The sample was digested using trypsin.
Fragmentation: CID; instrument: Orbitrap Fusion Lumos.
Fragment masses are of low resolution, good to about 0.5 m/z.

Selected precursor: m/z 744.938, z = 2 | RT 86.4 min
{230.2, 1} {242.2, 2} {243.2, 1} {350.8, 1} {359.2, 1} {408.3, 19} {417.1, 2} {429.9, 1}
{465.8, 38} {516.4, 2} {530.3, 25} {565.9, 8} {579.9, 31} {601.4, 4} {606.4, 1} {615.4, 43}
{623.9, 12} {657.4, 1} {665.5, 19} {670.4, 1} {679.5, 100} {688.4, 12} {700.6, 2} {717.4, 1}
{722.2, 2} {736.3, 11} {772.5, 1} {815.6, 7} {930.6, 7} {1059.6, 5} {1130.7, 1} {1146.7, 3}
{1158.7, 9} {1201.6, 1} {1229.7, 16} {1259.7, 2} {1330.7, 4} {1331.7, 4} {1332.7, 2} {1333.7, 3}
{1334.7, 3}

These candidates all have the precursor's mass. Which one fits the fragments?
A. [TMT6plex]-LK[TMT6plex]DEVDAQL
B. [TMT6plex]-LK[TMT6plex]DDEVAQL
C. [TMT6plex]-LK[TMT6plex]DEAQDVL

Answer: B ([TMT6plex]-LK[TMT6plex]DDEVAQL).

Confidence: 0.99
Fragment annotation: 1146.7 (y(8)) | 815.6 (b(3)) | 930.6 (b(4)) | 465.8 (b(4)++) | 1059.6 (b(5)) | 530.3 (b(5)++) | 1158.7 (b(6)) | 579.9 (b(6)++) | 1229.7 (b(7)) | 615.4 (b(7)++) | 679.5 (b(8)++) | 242.2 (y(2)-H2O)